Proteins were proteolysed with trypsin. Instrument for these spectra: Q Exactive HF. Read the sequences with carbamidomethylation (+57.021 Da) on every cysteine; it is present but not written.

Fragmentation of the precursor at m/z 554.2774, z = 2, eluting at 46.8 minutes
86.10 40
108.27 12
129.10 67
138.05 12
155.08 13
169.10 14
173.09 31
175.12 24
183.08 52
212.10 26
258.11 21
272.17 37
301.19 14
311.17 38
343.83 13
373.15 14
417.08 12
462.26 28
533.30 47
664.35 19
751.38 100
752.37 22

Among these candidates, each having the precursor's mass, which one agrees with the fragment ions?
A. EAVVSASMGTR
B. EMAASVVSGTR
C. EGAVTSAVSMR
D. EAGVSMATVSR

Candidate D. Matched b and y ion counts: 1 for A, 1 for B, 3 for C and 6 for D.

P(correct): 0.99
Fragment matches: 173.09: a2; 175.12: y1; 183.08: b2-H2O; 258.11: b3; 462.26: y4; 533.30: y5; 664.35: y6; 751.38: y7